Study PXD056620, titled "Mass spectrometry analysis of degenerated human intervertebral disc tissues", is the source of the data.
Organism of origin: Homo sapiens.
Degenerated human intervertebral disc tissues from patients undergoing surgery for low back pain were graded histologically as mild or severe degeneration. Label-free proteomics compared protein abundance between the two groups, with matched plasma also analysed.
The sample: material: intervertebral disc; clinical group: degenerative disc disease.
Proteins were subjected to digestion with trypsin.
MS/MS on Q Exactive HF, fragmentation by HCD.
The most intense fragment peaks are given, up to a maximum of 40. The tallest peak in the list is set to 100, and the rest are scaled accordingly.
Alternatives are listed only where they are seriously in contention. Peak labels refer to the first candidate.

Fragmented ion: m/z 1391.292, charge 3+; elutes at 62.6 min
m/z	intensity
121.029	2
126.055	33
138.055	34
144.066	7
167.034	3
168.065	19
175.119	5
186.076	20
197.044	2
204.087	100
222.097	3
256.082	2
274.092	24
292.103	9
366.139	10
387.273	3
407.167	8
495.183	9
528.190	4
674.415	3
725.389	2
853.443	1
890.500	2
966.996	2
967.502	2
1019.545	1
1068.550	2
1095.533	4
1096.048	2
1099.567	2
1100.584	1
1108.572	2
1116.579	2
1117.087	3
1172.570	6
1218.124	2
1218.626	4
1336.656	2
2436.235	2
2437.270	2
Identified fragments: 175.119 y1, 387.273 y3, 674.415 y6, 890.500 y8, 1019.545 y9, 966.996 y17 2+, 725.389 b7, 853.443 b8, 1099.567 b10, 138.055 HexNAc fragment, 144.066 HexNAc fragment, 168.065 HexNAc-2H2O, 186.076 HexNAc-H2O, 204.087 HexNAc, 366.139 HexHexNAc, 528.190 Hex2HexNAc, 1116.579 Y0 2+, 1218.124 Y1 2+, 967.502 y17 2+ iso1, 1117.087 Y0 2+ iso1, 1218.626 Y1 2+ iso1
Best hit: LDAPTNLQFVNETDSTVLVR carrying about 1940 Da of N-glycan of unsettled composition
Confidence: 90%
Could also be: none found